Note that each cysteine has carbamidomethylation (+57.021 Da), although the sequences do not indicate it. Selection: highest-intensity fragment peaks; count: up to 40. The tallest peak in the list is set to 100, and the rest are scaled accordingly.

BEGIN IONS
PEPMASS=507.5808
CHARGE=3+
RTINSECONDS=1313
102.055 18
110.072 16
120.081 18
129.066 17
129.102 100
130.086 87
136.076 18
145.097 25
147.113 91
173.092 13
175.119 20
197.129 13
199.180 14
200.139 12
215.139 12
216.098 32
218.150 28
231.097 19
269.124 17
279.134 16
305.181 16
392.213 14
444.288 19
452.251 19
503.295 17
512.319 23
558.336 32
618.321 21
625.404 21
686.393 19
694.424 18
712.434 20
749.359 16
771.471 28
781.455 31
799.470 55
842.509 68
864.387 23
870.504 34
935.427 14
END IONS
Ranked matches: {"EEILTADMDAERK": 0.99}
Mods: none; Error: +1.1 ppm; Intensity explained: 37%; Bonds covered: 6 of 12; From protein: Complement factor I (CFI, A0A9L0RE17); Residues: 392-404; Observed mass: 1519.721 Da; Residues the ladder does not order: E1-T5, A10-R12
Ions assigned: 147.113 is y(1); 503.295 is y(4); 618.321 is y(5); 749.359 is y(6); 864.387 is y(7); 935.427 is y(8); 129.102 is y(1)-H2O; 130.086 is y(1)-NH3; 102.055 is a(1); 231.097 is a(2)

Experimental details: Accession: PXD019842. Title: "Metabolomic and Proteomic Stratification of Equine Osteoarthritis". Sample from Equus caballus. Conditions of this sample: material: synovial fluid; extract: ProteoMiner depleted. Protease: trypsin. The mass spectrometer used for acquisition was Q Exactive.